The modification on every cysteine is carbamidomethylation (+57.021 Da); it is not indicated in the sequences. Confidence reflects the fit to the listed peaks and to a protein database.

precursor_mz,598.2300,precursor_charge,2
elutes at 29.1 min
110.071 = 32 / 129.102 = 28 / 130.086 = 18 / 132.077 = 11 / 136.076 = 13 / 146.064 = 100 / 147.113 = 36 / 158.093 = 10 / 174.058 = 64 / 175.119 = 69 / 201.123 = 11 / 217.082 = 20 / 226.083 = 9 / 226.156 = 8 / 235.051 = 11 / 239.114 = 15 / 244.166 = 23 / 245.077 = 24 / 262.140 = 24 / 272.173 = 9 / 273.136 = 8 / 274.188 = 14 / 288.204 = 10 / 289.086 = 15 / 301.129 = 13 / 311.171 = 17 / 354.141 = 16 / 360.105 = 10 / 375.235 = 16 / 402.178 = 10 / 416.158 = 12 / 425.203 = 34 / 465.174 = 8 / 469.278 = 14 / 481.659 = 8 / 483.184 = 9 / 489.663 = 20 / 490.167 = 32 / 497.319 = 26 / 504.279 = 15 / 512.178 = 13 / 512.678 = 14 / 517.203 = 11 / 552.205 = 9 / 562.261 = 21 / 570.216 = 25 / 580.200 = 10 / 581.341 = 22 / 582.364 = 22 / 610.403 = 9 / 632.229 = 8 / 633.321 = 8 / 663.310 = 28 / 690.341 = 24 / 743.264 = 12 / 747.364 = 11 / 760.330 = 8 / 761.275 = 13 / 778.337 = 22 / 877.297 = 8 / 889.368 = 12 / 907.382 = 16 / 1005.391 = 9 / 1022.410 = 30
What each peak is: {"a1": 146.064, "b1": 174.058, "y1": 147.113, "y3": 425.203, "imm(H)": 110.071, "y8": 1022.410, "y5": 663.310, "y1-H2O": 129.102, "y2": 262.140, "y6": 778.337, "y4": 562.261, "y1-NH3": 130.086, "y7": 907.382, "internal-DTH": 354.141, "b2": 289.086, "imm(Y)": 136.076, "internal-HYD": 416.158, "y7-H2O": 889.368, "internal-DTHY": 517.203, "internal-DED": 360.105, "internal-THY": 402.178, "internal-EDTH": 483.184, "y6-H2O": 760.330}
ID: [Acetyl]-MDEDTHYDK, 99%
Formula: C49H70N12O21S | Calculated mass: 1194.4499 Da | Share of listed intensity explained: 47% | From protein: Serine/threonine-protein kinase 31 (STK31, Q9BXU1) | Residues: 24-32 | Protein's organism: Homo sapiens | Observed mass: 1194.445 Da

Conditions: Source organism: Homo sapiens. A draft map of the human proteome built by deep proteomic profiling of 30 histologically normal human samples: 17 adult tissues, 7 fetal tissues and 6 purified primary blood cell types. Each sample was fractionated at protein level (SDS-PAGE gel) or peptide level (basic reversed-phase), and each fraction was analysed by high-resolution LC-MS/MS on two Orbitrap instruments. Sample conditions: clinical group: histologically normal; time: adult; material: testis; extract: basic reversed-phase peptide fractionation; method: basic reversed-phase fractionation, LTQ Orbitrap Elite; fraction: 09. The fragments were produced by HCD.